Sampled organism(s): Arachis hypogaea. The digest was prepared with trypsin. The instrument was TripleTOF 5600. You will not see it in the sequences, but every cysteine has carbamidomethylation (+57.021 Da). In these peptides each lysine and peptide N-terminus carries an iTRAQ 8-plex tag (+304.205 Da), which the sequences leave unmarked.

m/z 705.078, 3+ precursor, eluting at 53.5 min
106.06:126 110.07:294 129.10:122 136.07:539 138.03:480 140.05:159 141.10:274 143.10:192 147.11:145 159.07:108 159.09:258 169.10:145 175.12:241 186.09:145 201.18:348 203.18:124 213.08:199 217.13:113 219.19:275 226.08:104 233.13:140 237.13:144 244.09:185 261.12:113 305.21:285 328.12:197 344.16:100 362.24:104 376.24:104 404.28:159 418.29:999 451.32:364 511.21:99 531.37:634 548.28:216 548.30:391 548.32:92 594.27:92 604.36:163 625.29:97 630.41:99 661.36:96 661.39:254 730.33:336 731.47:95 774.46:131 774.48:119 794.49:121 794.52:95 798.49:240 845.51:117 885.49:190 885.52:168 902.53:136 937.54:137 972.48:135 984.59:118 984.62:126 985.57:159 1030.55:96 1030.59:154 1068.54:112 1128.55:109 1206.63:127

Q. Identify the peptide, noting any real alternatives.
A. {"ILQDAGQVVSPALSALAR": 0.99}

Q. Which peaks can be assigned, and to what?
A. y1 +R 175.12; y8 798.49; y9 +S 885.52; y10 +V 984.59; b1 +I 418.29; b2 +L 531.37; b4 +QD 774.46; b5 +A 845.51; b6 +G 902.53; b7 +Q 1030.59; y14-H2O^2 661.39; b6-NH3 885.49; internal-DAG 244.09

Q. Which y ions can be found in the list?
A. y1, y8, y9 and y10.

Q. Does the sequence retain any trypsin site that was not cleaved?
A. Missed sites: 0.

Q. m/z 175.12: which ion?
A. The peak at m/z 175.12 is y1: the last residue (R), charge 1+.